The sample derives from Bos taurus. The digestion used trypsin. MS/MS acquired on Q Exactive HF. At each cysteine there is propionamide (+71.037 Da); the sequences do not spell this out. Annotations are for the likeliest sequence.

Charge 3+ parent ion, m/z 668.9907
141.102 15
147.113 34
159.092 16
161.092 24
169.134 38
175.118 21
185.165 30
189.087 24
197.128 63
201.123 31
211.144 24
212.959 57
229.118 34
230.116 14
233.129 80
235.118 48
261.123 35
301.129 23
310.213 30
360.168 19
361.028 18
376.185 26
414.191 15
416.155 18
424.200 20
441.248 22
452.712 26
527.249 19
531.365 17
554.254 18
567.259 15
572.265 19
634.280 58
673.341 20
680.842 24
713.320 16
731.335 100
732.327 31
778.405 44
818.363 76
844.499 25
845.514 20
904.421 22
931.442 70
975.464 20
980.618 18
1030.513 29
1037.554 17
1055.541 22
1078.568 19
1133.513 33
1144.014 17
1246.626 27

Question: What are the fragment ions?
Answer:
* 634.280 = y5
* 731.335 = y6 +P
* 818.363 = y7 +S
* 931.442 = y8 +I
* 1030.513 = y9 +V
* 229.118 = b2 +LD
* 414.191 = b4 +NA
* 572.265 = b6 +SA
* 904.421 = b9 +FQG
* 975.464 = b10 +A
* 713.320 = y6-H2O
* 554.254 = b6-H2O
* 201.123 = a2
* 416.155 = HYD internal

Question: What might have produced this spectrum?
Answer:
  LDNASAFQGAVISPHYDSL [confident, 99%]

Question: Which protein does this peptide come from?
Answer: Pyruvate carboxylase, mitochondrial (PC, Q29RK2), residues 407 to 425.

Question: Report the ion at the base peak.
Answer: The signal at m/z 731.335 corresponds to y6, namely the last 6 residues (PHYDSL), charge 1+.